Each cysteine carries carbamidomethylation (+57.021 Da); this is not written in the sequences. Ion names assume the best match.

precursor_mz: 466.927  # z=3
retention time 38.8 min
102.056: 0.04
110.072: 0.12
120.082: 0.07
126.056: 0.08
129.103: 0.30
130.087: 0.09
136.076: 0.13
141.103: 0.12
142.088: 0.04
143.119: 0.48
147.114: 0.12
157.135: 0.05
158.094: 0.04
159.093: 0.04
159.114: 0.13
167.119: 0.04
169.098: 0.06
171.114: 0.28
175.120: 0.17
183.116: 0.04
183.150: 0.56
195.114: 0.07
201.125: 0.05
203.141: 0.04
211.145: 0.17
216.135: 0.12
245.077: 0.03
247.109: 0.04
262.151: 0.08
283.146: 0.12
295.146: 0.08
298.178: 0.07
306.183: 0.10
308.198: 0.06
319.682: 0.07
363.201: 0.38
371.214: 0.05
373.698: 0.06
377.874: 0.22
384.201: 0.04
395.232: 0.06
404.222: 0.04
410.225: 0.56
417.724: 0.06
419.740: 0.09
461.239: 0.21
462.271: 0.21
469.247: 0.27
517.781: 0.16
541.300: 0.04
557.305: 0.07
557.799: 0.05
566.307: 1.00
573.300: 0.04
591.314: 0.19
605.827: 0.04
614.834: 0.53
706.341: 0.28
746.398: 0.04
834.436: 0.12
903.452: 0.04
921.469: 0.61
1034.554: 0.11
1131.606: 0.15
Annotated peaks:
175.120,y(1) +R
262.151,y(2) +S
363.201,y(3) +T
462.271,y(4) +V
591.314,y(5) +E
706.341,y(6) +D
834.436,y(7) +K
417.724,y(7) 2+
921.469,y(8) +S
461.239,y(8) 2+
1034.554,y(9) +I
517.781,y(9) 2+
1131.606,y(10) +P
566.307,y(10) 2+
377.874,y(10) 3+
614.834,y(11) 2+ +P
410.225,y(11) 3+
171.114,b(2) +VA
158.094,y(1)-NH3
573.300,y(5)-H2O
903.452,y(8)-H2O
557.305,y(10)-H2O 2+
557.799,y(10)-NH3 2+
605.827,y(11)-H2O 2+
143.119,a(2)
141.103,int(AP-CO)
167.119,int(PP-CO)
169.098,int(AP)
183.116,int(IS-H2O)
183.150,int(PI-CO)
195.114,int(PP)
201.125,int(IS)
211.145,int(PI)
216.135,int(SK)
245.077,int(DE)
298.178,int(PIS)
308.198,int(PPI)
395.232,int(PPIS)
541.300,int(PISKD)
102.056,immonium E
Possible peptides: {"VAPPISKDEVTSR": "99%"}
Elemental formula: C60H103N17O21
Monoisotopic mass: 1397.7514 Da
Bonds covered: 11 of 12
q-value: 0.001
From protein: Acyl carrier protein (ACP12, Q5AHH7)
Taxon: Candida albicans
Peptide ends: one end was not made by the enzyme

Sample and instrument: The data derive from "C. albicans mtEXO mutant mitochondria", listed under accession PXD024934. The material is from Candida albicans. Recorded for this sample: material: isolated mitochondria; extract: FASP trypsin digest. Protease used: trypsin. Note that the data were acquired on LTQ Orbitrap Elite with HCD fragmentation.